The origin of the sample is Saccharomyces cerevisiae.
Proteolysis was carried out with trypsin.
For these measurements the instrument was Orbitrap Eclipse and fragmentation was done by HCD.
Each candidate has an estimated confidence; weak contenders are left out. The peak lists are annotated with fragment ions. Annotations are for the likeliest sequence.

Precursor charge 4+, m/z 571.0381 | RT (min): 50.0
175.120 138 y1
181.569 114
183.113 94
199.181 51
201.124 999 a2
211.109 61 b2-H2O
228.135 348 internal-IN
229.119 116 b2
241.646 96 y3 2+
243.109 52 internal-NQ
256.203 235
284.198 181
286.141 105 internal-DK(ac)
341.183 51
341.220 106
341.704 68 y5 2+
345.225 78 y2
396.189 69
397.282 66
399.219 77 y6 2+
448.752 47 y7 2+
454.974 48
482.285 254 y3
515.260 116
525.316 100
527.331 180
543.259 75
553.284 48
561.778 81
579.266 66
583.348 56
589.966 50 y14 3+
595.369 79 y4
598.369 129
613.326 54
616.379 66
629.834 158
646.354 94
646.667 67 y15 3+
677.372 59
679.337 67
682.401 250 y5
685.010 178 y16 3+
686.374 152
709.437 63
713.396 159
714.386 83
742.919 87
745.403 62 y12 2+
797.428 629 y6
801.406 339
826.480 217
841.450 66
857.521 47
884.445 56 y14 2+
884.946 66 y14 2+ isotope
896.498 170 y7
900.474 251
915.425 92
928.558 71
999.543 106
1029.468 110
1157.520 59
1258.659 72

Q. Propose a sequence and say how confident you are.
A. DLDK(ac)YDHTINQVDSLHK(ac)R
Estimated confidence: 0.90

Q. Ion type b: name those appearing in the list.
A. b2.

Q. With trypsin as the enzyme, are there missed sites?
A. None.

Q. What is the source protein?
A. Protein SSO1 (SSO1, P32867), residues 46 to 63.

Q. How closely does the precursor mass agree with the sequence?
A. The calculated m/z equals 571.0356; accordingly, the error equals +4.3 ppm.